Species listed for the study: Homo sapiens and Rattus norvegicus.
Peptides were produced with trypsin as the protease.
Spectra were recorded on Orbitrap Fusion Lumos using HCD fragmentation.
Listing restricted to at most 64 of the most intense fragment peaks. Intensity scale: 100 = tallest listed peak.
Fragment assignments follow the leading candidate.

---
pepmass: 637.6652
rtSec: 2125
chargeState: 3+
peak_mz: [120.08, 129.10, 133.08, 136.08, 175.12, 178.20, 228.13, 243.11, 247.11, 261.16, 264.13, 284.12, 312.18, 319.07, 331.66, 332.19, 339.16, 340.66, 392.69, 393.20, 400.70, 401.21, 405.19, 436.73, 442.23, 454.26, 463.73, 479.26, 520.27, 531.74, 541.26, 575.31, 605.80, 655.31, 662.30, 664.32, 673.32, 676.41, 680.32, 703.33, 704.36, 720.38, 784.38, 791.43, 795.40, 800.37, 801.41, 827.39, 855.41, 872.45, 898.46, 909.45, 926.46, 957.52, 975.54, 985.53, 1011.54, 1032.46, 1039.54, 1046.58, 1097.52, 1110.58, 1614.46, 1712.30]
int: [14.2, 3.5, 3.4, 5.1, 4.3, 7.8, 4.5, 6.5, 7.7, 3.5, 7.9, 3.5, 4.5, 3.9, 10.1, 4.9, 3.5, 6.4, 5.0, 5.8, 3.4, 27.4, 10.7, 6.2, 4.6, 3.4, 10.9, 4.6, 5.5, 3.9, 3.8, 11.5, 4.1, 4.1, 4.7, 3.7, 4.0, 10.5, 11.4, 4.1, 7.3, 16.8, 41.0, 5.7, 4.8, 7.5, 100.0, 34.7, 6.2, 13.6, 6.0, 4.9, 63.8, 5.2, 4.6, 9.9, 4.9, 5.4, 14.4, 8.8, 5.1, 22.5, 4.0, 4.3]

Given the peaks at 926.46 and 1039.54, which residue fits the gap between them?
gap=113.08; residue=leucine or isoleucine (L/I); residue mass=113.08

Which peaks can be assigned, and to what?
120.08 → imm. F
129.10 → y1-H2O+
261.16 → y2+
284.12 → int PEG
331.66 → b5-H2O++
332.19 → y3+
340.66 → b5++
392.69 → y8-NH3++
401.21 → y8++
405.19 → b6-H2O++
436.73 → y9++
463.73 → b7++
520.27 → b8++
541.26 → int PEGSVA
575.31 → y6+
662.30 → b5-H2O+
680.32 → b5+
704.36 → y7+
784.38 → y8-NH3+
795.40 → y15-H2O++
801.41 → y8+
827.39 → b6+
872.45 → y9+
898.46 → a7+
926.46 → b7+
975.54 → b8-CH4SO+
985.53 → y10+
1011.54 → a8+
1039.54 → b8+
1046.58 → b9-CH4SO+
1110.58 → b9+

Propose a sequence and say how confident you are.
RFM[+15.9949]QTFVLAPEGSVANK
How sure: confident
Competing matches: none

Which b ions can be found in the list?
b5, b6, b7, b8 and b9.

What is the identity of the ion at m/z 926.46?
Ion b7+ is the peak at m/z 926.46: the first 7 residues (RFMQTFV), charge 1+.

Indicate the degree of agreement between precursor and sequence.
Computed m/z 637.6646, giving +0.9 ppm error.